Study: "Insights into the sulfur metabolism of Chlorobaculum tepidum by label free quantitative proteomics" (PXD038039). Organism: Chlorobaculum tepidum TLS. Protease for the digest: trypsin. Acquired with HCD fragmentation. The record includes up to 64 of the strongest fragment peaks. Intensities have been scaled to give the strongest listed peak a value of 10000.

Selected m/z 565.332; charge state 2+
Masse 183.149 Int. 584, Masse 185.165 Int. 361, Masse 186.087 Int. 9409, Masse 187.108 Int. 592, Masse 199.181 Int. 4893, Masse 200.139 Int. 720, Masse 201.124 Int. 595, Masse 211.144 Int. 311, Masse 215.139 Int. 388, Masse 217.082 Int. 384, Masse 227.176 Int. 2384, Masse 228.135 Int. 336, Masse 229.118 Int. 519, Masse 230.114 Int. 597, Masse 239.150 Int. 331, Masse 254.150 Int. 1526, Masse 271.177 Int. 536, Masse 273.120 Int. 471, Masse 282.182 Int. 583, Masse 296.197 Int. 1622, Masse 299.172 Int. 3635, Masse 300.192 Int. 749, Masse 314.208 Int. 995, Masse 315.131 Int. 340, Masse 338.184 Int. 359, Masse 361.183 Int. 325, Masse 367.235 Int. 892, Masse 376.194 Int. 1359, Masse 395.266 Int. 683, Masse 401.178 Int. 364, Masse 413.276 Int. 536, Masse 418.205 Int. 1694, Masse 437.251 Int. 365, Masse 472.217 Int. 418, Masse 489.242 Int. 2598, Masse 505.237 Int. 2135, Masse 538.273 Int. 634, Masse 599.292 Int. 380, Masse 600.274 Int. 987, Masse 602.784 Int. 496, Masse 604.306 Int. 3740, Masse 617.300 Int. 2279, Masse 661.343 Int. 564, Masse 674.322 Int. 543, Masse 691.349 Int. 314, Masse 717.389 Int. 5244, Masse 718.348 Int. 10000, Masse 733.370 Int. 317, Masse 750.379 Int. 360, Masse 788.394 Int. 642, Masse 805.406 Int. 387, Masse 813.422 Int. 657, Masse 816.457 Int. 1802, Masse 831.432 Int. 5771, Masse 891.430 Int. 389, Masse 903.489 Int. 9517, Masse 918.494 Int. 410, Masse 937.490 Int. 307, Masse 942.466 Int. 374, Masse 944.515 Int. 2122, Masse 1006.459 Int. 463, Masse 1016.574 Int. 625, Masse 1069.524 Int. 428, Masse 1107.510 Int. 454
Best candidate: LLSVLVEGGSR
Match confidence: almost certain, 99%
Calculated monoisotopic mass: 1128.6503 Da | Backbone bonds with an ion: 7 of 10 | Organism: Chlorobaculum tepidum | Measured neutral mass: 1128.649 Da
Ion assignments:
199.181  a_2
227.176  b_2
282.182  LSV-H2O internal
296.197  b_3-H2O
300.192  LSV internal
314.208  b_3
376.194  y_4
395.266  b_4-H2O
413.276  b_4
505.237  y_5
604.306  y_6
717.389  y_7
816.457  y_8
903.489  y_9
1016.574  y_10